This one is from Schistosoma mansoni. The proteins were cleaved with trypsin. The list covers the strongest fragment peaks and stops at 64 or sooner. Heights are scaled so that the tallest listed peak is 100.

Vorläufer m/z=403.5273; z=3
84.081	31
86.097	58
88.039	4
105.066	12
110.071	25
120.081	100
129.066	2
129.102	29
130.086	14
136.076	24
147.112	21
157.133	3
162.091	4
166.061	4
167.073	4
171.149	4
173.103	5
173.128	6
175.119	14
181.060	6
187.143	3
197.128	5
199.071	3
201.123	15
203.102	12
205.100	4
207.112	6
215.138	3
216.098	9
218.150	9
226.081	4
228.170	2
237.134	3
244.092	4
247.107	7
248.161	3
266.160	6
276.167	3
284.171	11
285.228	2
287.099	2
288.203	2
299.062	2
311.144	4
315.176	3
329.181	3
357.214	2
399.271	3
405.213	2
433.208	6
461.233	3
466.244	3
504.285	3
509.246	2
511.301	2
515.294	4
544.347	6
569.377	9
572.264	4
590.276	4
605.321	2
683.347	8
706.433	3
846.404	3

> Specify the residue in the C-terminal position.
Lysine (K).

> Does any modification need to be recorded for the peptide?
None to report.

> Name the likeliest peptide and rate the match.
FSQYGDNLHK (99%)

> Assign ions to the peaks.
120.081 immonium F | 86.097 immonium L/I | 84.081 immonium K-NH3 | 129.102 y1-H2O | 110.071 immonium H | 136.076 immonium Y | 147.112 y1 | 130.086 y1-NH3 | 284.171 y2 | 216.098 internal SQ | 683.347 y6 | 266.160 y2-H2O | 207.112 a2 | 88.039 immonium D | 846.404 y7 | 287.099 internal GDN | 511.301 y4

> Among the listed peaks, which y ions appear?
y1, y2, y4, y6 and y7.